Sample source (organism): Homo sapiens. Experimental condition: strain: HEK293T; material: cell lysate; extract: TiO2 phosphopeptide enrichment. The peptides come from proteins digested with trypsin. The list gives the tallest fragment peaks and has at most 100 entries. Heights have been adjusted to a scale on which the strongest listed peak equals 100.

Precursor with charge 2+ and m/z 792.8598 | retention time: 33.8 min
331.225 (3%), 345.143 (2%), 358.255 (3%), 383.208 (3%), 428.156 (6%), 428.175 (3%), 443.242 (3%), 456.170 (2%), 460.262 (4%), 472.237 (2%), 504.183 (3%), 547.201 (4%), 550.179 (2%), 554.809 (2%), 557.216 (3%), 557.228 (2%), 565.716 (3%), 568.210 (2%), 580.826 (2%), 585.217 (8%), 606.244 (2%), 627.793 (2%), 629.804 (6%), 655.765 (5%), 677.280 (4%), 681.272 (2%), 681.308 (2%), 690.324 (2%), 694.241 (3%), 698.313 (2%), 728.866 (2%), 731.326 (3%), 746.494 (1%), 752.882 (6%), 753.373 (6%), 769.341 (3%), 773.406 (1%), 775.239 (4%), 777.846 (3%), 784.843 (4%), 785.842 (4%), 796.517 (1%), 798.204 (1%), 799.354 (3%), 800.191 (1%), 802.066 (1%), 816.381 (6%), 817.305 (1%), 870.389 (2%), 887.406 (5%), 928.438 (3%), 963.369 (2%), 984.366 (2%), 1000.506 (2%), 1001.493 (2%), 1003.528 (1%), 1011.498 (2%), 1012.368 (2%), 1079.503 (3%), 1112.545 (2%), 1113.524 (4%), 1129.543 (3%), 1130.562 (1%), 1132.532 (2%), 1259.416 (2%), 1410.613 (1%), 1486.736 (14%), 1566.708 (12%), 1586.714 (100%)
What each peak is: 331.225 -> y2; 443.242 -> y3-NH3; 456.170 -> b4; 460.262 -> y3; 585.217 -> b5; 681.272 -> b6-NH3; 698.313 -> b6; 769.341 -> b7; 799.354 -> y5-NH3; 816.381 -> y5; 870.389 -> y6-NH3; 887.406 -> y6; 1000.506 -> y7; 1012.368 -> b8; 1129.543 -> y8; 1410.613 -> b11
Top candidate: [Gln->pyro-Glu]-QSEQELAY[Phospho]LERR
Confidence: 99%
Not ruled out: none
Chemical formula: C64H102N19O26P
Calculated mass: 1583.6981 Da
Protein: RNA-binding protein 6 (RBM6, P78332)
Residues: 992-1003
Precursor neutral mass: 1583.705 Da